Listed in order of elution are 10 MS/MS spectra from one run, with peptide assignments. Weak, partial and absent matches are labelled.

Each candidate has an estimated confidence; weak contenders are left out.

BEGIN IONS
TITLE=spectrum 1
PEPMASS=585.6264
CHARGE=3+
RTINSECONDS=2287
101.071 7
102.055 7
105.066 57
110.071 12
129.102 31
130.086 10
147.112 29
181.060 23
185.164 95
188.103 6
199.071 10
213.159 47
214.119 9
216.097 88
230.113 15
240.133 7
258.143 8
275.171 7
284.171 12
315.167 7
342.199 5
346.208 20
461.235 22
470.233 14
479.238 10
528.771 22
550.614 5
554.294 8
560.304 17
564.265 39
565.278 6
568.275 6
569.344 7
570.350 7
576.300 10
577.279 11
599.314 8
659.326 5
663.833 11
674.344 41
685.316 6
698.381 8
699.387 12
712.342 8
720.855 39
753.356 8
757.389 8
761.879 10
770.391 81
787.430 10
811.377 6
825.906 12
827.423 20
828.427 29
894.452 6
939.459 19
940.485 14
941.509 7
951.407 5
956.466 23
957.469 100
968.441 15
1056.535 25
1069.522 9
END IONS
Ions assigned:
m/z 147.112: y1 +K
m/z 275.171: y2 +Q
m/z 346.208: y3 +A
m/z 461.235: y4 +D
m/z 560.304: y5 +V
m/z 674.344: y6 +N
m/z 787.430: y7 +I
m/z 1069.522: y10 +N(-nh3)GQ
m/z 599.314: y11²⁺ +K
m/z 663.833: y12²⁺ +E
m/z 720.855: y13²⁺ +N
m/z 770.391: y14²⁺ +V
m/z 216.097: b2 +SQ
m/z 315.167: b3 +V
m/z 968.441: b9
m/z 129.102: y1-H2O
m/z 130.086: y1-NH3
m/z 258.143: y2-NH3
m/z 712.342: y13-NH3²⁺
m/z 761.879: y14-NH3²⁺
m/z 825.906: y15-NH3²⁺
m/z 199.071: b2-NH3
m/z 951.407: b9-NH3
m/z 188.103: a2
m/z 101.071: imm. Q
m/z 102.055: imm. E
Proposed sequence: SQVNEKN(-nh3)GQINVDAQK
Match confidence: 0.45
Could also be: SQVNEKNGQ(-nh3)INVDAQK (confidence 0.30)

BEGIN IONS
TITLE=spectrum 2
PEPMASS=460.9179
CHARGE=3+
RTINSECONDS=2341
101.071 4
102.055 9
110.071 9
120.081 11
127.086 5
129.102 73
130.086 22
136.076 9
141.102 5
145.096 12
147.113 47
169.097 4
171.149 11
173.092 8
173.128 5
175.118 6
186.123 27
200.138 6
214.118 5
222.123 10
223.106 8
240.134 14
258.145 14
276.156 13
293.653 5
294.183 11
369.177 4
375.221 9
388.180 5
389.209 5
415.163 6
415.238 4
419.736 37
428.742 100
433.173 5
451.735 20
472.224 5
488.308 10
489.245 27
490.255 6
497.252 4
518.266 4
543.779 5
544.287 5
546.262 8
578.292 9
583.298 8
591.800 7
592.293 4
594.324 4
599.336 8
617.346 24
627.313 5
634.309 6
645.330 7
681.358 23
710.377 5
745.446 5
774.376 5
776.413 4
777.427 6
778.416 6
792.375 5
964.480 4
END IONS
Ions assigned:
m/z 147.113: y1 +K
m/z 294.183: y2 +F
m/z 594.324: y5 +GKD
m/z 681.358: y6 +S
m/z 489.245: b4
m/z 293.653: b5²⁺ +P
m/z 543.779: b10²⁺
m/z 129.102: y1-H2O
m/z 130.086: y1-NH3
m/z 777.427: y7-NH3
m/z 389.209: y7-NH3²⁺
m/z 544.287: y10-NH3²⁺
m/z 472.224: b4-NH3
m/z 240.134: internal ISG-H2O
m/z 258.145: internal ISG
m/z 388.180: internal SGKD
m/z 120.081: imm. F
Proposed sequence: KM(ox)NVPISGKDFK picked at isotope +1
Match confidence: 0.99
Could also be: -

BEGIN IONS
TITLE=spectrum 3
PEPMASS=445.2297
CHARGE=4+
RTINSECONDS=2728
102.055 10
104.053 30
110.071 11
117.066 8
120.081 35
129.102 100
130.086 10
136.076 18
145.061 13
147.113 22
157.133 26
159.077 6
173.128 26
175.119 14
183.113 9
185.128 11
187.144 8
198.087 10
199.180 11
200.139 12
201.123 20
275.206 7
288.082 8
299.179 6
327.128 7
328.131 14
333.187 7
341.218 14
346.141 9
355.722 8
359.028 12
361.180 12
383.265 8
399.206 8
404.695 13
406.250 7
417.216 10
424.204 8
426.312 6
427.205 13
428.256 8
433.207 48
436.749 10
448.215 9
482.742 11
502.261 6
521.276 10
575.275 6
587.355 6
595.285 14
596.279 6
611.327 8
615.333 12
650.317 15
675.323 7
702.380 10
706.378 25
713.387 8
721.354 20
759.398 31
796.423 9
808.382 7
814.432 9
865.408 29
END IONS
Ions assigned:
m/z 147.113: y1 +K
m/z 275.206: y2 +K
m/z 406.250: y3 +M
m/z 521.276: y4 +D
m/z 650.317: y5 +E
m/z 721.354: y6 +A
m/z 361.180: y6²⁺
m/z 808.382: y7 +S
m/z 404.695: y7²⁺
m/z 865.408: y8 +G
m/z 433.207: y8²⁺
m/z 482.742: y9²⁺ +V
m/z 200.139: b2 +AK
m/z 426.312: b4 +LL
m/z 713.387: b7 +N(deam)GD
m/z 814.432: b8 +T
m/z 129.102: y1-H2O
m/z 130.086: y1-NH3
m/z 424.204: y8-H2O²⁺
m/z 183.113: b2-NH3
m/z 796.423: b8-H2O
m/z 399.206: b8-NH3²⁺
m/z 288.082: internal N(deam)GD
m/z 102.055: imm. E
m/z 104.053: imm. M
Proposed sequence: AKLLN(deam)GDTVGSAEDMKK
Match confidence: 0.90
Could also be: -

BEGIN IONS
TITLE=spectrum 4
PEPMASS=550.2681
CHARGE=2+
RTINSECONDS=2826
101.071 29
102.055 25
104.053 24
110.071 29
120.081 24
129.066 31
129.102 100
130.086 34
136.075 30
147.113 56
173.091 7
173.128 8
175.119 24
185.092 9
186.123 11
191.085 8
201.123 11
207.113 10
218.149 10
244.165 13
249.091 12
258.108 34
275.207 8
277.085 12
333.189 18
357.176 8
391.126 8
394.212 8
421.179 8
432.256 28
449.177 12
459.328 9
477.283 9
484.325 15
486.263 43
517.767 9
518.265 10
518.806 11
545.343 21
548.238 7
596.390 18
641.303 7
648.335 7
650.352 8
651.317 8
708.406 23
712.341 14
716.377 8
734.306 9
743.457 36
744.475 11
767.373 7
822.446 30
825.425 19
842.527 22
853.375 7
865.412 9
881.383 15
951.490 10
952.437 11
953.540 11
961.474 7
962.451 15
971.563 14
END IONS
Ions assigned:
m/z 175.119: y1 +R
m/z 333.189: y3 +SA
m/z 432.256: y4 +V
m/z 545.343: y5 +I
m/z 708.406: y6 +Y
m/z 822.446: y7 +N
m/z 951.490: y8 +E
m/z 277.085: b2 +M(ox)E
m/z 391.126: b3 +N
m/z 853.375: b7
m/z 249.091: a2
m/z 517.767: prec-CH4SO²⁺
m/z 102.055: imm. E
m/z 104.053: imm. M
m/z 136.075: imm. Y
m/z 518.265: prec-CH4SO²⁺ 13C
Proposed sequence: M(ox)ENYIVSAR picked at isotope +1
Match confidence: 0.99
Could also be: -

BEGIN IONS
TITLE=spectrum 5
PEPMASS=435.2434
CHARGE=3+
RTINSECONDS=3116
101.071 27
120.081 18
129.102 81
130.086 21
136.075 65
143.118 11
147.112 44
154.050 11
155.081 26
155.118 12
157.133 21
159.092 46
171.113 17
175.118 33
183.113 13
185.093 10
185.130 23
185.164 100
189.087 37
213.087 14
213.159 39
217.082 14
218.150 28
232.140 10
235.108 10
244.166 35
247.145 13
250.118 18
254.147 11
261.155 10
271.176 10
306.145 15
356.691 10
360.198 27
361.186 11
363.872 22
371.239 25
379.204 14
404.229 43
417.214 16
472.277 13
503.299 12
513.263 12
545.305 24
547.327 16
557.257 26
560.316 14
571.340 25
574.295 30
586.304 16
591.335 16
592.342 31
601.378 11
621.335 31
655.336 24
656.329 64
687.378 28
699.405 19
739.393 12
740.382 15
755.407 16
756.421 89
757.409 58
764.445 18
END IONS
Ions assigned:
m/z 147.112: y1 +K
m/z 218.150: y2 +A
m/z 404.229: y3 +W
m/z 503.299: y4 +V
m/z 560.316: y5 +G
m/z 757.409: y7 +NT(-h2o)
m/z 379.204: y7²⁺
m/z 271.176: b3 +KAA
m/z 547.327: b5 +YL
m/z 129.102: y1-H2O
m/z 130.086: y1-NH3
m/z 739.393: y7-H2O
m/z 740.382: y7-NH3
m/z 183.113: b2-NH3
m/z 254.147: b3-NH3
m/z 417.214: b4-NH3
m/z 306.145: internal AAY
m/z 136.075: imm. Y
m/z 159.092: imm. W
Proposed sequence: KAAYLNT(-h2o)GVWAK
Match confidence: 0.90
Could also be: -

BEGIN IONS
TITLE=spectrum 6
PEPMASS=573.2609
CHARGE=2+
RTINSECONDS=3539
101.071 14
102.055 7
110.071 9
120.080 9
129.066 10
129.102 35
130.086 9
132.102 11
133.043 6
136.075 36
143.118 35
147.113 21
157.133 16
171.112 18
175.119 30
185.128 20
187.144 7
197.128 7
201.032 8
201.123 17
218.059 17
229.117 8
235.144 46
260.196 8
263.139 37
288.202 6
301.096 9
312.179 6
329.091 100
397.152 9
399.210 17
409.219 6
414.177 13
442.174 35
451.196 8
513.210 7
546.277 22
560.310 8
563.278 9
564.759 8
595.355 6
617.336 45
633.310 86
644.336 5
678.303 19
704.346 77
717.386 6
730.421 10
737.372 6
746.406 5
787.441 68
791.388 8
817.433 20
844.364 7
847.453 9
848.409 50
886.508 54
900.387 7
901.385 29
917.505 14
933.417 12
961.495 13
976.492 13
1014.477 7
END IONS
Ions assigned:
m/z 175.119: y1 +R
m/z 312.179: y2 +H
m/z 399.210: y3 +S
m/z 546.277: y4 +F
m/z 633.310: y5 +S
m/z 704.346: y6 +A
m/z 817.433: y7 +L
m/z 409.219: y7²⁺
m/z 218.059: b2 +C(cam)G
m/z 329.091: b3 +Q(-nh3)
m/z 442.174: b4 +L
m/z 513.210: b5 +A
m/z 133.043: a1
m/z 301.096: a3
m/z 414.177: a4
m/z 110.071: imm. H
m/z 120.080: imm. F
Proposed sequence: C(cam)GQ(-nh3)LASFSHR
Match confidence: 0.75
Could also be: -

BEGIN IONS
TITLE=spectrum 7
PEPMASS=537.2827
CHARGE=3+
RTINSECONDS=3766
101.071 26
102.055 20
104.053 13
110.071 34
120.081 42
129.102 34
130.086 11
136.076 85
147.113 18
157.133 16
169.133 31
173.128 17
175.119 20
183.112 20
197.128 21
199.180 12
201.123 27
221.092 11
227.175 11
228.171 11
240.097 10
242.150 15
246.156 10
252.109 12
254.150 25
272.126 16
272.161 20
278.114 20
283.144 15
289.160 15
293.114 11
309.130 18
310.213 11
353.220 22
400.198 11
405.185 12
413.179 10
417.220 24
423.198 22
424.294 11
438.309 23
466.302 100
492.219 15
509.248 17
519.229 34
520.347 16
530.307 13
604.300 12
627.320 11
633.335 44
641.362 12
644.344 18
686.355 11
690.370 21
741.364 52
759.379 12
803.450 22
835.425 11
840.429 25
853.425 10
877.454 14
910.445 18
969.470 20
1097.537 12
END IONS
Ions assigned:
m/z 175.119: y1 +R
m/z 289.160: y2 +N
m/z 417.220: y3 +Q
m/z 530.307: y4 +L
m/z 644.344: y5 +N
m/z 741.364: y6 +N(-nh3)
m/z 840.429: y7 +V
m/z 969.470: y8 +E
m/z 1097.537: y9 +Q
m/z 201.123: b2 +IS
m/z 272.161: b3 +A
m/z 641.362: b6 +LQQ
m/z 400.198: y3-NH3
m/z 627.320: y5-NH3
m/z 604.300: y10-H2O²⁺
m/z 183.112: b2-H2O
m/z 254.150: b3-H2O
m/z 173.128: a2
m/z 101.071: imm. Q
m/z 102.055: imm. E
Proposed sequence: ISALQQEVN(-nh3)NLQNR
Match confidence: 0.65
Could also be: ISALQQEVNN(-nh3)LQNR (confidence 0.05)

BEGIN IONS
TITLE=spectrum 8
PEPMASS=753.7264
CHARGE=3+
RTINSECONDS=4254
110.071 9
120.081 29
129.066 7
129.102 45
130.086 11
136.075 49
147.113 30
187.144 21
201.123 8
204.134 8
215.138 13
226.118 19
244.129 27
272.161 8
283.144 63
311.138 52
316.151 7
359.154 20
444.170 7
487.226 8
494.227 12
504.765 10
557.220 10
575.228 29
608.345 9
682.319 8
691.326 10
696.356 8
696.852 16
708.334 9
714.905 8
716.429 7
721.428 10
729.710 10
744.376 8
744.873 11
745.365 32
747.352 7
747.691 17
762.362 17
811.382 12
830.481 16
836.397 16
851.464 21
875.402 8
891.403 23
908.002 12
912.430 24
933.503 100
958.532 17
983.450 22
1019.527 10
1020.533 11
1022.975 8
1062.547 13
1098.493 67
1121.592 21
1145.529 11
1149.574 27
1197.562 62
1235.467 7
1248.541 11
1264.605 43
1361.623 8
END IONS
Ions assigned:
m/z 147.113: y1 +K
m/z 204.134: y2 +G
m/z 714.905: y14²⁺
m/z 851.464: y16²⁺ +C(cam)I
m/z 908.002: y17²⁺ +I
m/z 729.710: y21³⁺
m/z 129.066: b2 +AG
m/z 444.170: b5 +ADE
m/z 129.102: y1-H2O
m/z 130.086: y1-NH3
Proposed sequence: AGADEIC(cam)IKDMAGIGRPVSLGK picked at isotope +1
Match confidence: 0.85
Could also be: -

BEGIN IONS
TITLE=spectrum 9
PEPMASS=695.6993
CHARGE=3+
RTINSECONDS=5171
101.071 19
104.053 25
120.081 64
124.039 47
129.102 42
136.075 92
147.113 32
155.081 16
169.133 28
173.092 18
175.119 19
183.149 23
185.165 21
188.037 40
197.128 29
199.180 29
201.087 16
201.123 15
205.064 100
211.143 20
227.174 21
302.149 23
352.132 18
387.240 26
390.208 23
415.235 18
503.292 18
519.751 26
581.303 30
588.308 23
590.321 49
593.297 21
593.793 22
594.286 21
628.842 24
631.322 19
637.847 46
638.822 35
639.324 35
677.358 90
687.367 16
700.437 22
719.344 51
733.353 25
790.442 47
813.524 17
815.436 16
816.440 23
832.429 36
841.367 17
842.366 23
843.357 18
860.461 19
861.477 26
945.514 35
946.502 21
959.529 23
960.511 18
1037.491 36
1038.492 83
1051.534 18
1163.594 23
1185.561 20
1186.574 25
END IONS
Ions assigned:
m/z 175.119: y1 +R
m/z 390.208: y4 +TGG
m/z 503.292: y5 +L
m/z 590.321: y6 +S
m/z 677.358: y7 +S
m/z 790.442: y8 +L
m/z 861.477: y9 +A
m/z 197.128: b2 +VP
m/z 211.143: b4-NH3²⁺
m/z 169.133: a2
m/z 104.053: imm. M
m/z 136.075: imm. Y
Proposed sequence: VPLKEMSSYSTALSSLTGGR picked at isotope +1
Match confidence: 0.70
Could also be: VPLKEM(ox)ASYSTALSSLTGGR picked at isotope +1 (confidence 0.20)

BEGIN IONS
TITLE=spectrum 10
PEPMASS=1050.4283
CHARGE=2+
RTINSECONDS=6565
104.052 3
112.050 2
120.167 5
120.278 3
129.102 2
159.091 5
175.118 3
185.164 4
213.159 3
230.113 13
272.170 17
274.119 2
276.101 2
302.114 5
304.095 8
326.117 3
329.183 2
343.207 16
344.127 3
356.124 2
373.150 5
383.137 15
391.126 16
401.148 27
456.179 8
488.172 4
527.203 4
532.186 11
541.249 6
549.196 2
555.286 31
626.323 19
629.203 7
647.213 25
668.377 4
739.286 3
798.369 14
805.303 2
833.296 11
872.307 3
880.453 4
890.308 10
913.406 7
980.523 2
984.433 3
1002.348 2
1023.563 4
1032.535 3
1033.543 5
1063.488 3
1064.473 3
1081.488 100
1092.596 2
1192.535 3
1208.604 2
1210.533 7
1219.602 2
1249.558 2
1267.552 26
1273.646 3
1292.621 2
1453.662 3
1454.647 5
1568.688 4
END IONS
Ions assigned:
m/z 175.118: y1 +R
m/z 272.170: y2 +P
m/z 343.207: y3 +A
m/z 555.286: y5 +PD
m/z 626.323: y6 +A
m/z 798.369: y8 +GD
m/z 913.406: y9 +D
m/z 984.433: y10 +A
m/z 1081.488: y11 +P
m/z 541.249: y11²⁺
m/z 1210.533: y12 +E
m/z 1267.552: y13 +G
m/z 344.127: b3 +C(pyrocam)LS
m/z 401.148: b4 +G
m/z 532.186: b5 +M
m/z 647.213: b6 +D
m/z 833.296: b7 +W
m/z 890.308: b8 +G
m/z 1063.488: y11-H2O
m/z 1064.473: y11-NH3
m/z 1192.535: y12-H2O
m/z 1249.558: y13-H2O
m/z 326.117: b3-H2O
m/z 383.137: b4-H2O
m/z 629.203: b6-H2O
m/z 872.307: b8-H2O
m/z 373.150: a4
m/z 805.303: a7
m/z 274.119: internal DW-CO
m/z 276.101: internal SGM
m/z 302.114: internal DW
m/z 304.095: internal GMD
m/z 391.126: internal SGMD
m/z 104.052: imm. M
m/z 159.091: imm. W
Proposed sequence: C(pyrocam)LSGMDWGEPADGDAPDAPR
Match confidence: 0.70
Could also be: -

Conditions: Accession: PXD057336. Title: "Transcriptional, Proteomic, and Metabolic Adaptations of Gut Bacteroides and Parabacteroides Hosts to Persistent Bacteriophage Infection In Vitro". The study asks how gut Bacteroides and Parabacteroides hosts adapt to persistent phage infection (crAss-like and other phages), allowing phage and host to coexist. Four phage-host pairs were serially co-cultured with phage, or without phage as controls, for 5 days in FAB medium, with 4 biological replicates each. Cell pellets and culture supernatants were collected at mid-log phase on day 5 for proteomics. For digestion, trypsin was used. The mass spectrometer used was Orbitrap Exploris 480, with HCD as the fragmentation method.